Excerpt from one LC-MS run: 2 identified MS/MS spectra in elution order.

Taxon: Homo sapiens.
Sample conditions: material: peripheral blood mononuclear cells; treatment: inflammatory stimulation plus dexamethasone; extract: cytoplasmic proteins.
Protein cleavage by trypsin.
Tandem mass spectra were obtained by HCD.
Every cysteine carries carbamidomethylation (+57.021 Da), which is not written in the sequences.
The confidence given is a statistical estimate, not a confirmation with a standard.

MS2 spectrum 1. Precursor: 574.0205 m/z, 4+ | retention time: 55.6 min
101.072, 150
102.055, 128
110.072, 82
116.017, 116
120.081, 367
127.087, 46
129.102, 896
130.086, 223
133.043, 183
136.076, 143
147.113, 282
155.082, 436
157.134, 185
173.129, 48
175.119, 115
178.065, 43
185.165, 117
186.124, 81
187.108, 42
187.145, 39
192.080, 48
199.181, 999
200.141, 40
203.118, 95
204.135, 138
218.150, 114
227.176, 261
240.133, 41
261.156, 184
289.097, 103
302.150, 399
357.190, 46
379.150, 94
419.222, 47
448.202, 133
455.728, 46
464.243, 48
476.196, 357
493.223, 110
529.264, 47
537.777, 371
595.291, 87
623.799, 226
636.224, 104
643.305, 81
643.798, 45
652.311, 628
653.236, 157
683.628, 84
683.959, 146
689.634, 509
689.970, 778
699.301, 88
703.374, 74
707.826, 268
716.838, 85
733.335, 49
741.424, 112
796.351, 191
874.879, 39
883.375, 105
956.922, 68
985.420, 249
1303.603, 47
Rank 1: (+43.01)-IIPGFMCQGGDFTRHNGTGGK (confident)
Mods: carbamylation on the N-terminus
From protein: Peptidyl-prolyl cis-trans isomerase A (PPIA, P62937)
Labelled peaks: imm(Q) = 101.072, imm(H) = 110.072, imm(F) = 120.081, a1 = 129.102, y1-NH3 = 130.086, imm(C(cam)) = 133.043, y1 = 147.113, y2-H2O = 186.124, y2-NH3 = 187.108, y2 = 204.135, y3 = 261.156, internal PGF = 302.150, y5 = 419.222, y9-NH3++ = 455.728, y9++ = 464.243, y10-NH3++ = 529.264, y10++ = 537.777, y11++ = 595.291, y12++ = 623.799, y13-H2O++ = 643.305, y13-NH3++ = 643.798, y13++ = 652.311, y14-NH3++ = 707.826, y15++ = 796.351, y13 = 1303.603

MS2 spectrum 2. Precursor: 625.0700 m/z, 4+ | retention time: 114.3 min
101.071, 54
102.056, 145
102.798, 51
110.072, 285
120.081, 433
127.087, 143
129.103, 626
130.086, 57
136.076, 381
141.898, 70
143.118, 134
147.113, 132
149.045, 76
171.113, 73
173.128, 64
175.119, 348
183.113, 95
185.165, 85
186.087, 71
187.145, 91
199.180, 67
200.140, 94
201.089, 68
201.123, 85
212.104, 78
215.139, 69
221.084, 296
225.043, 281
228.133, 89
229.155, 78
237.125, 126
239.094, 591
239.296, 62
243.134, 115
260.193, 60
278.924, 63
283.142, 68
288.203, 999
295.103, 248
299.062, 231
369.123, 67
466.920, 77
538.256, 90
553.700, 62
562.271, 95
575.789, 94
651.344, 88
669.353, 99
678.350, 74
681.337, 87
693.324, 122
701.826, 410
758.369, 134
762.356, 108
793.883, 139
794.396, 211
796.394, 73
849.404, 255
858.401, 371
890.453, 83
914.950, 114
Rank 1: GPGGSSLLIEALSNSSHKCQADIR (fairly confident)
Mods: only the fixed ones
From protein: Translational activator of cytochrome c oxidase 1 (TACO1, Q9BSH4)
Labelled peaks: imm(Q) = 101.071, imm(E) = 102.056, imm(H) = 110.072, a2 = 127.087, y1 = 175.119, b3 = 212.104, y2 = 288.203, b7-H2O = 538.256, b8-H2O = 651.344, b8 = 669.353, y12++ = 701.826, y13++ = 758.369, y6 = 762.356, y14++ = 793.883, y15-H2O++ = 849.404, y15++ = 858.401, y7 = 890.453, y16++ = 914.950